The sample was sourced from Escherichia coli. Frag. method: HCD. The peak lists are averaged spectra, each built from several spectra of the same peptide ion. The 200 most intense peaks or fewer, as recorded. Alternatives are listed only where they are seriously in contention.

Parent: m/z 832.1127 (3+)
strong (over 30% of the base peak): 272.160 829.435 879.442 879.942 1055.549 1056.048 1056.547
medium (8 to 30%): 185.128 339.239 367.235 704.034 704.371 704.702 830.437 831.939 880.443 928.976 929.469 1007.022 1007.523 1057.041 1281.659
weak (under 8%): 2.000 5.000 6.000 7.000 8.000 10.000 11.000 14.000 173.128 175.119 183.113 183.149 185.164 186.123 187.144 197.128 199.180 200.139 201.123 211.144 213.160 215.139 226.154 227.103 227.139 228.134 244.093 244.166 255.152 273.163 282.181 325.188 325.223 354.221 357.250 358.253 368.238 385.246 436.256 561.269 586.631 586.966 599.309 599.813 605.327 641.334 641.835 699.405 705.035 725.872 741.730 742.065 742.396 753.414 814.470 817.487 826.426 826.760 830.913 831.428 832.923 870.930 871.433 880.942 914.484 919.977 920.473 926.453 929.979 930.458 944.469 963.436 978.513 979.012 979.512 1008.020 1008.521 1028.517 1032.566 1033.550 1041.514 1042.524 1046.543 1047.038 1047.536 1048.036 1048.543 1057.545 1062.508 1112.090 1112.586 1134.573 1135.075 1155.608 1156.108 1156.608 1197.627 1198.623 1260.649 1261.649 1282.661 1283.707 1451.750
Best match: LASLPGVVPGKYDRPN(deam)GC(cam)LLNPR [high, 95%]
Modified residues: deamidation on N16 and carbamidomethylation on C18
Calculated mass: 2493.3162 Da
Bond coverage: 13 of 22
Protein match: Dipeptide transport ATP-binding protein DppD (dppD, P0AAG0)
Location: 267-289
Order not fixed by the main ion series: L1-A2, P9-D13, G17-N21
Peak assignments: 1056.05 [y19++ iso1] | 1055.55 [y19++] | 1056.55 [y19++ iso2] | 879.44 [y15++] | 879.94 [y15++ iso1] | 272.16 [b3] | 829.44 [y7] | 185.13 [b2] | 880.44 [y15++ iso2] | 929.47 [y16++ iso1] | 1057.04 [y19++ iso3] | 928.98 [y16++] | 830.44 [y7 iso1] | 1007.52 [y18++ iso1] | 1007.02 [y18++] | 367.24 [b4-H2O] | 173.13 [internal SL-CO] | 357.25 [a4] | 1047.04 [y19-NH3++] | 831.43 [y7 iso2] | 1047.54 [y19-NH3++ iso1] | 175.12 [y1] | 1156.11 [y21++ iso1] | 929.98 [y16++ iso2] | 1008.02 [y18++ iso2] | 1155.61 [y21++] | 599.31 [y10++] | 200.14 [internal LN-CO] | 201.12 [internal SL] | 1046.54 [b20-NH3++] | 880.94 [y15++ iso3] | 1041.51 [y9] | 1156.61 [y21++ iso2] | 978.51 [y17++] | 273.16 [b3 iso1] | 979.01 [y17++ iso1] | 197.13 [internal VP] | 183.11 [internal SL-H2O] | 1197.63 [y10] | 870.93 [y15-NH3++] | 599.81 [y10++ iso1] | 1048.04 [y19-NH3++ iso2] | 871.43 [y15-NH3++ iso1] | 186.12 [internal GK] | 944.47 [y8] | 1112.59 [b21++ iso1] | 228.13 [internal LN] | 742.07 [y20+++ iso1] | 979.51 [y17++ iso2] | 920.47 [y16-NH3++] | 1042.52 [y9 iso1] | 561.27 [internal PGKYD] | 741.73 [y20+++] | 385.25 [b4] | 1008.52 [y18++ iso3] | 742.40 [y20+++ iso2] | 211.14 [internal LP] | 183.15 [internal LP-CO] | 1112.09 [b21++] | 919.98 [y16-H2O++] | 368.24 [b4-H2O iso1] | 1198.62 [y10 iso1] | 244.17 [a3] | 1048.54 [y19-NH3++ iso3] | 358.25 [a4 iso1] | 325.19 [internal LNP]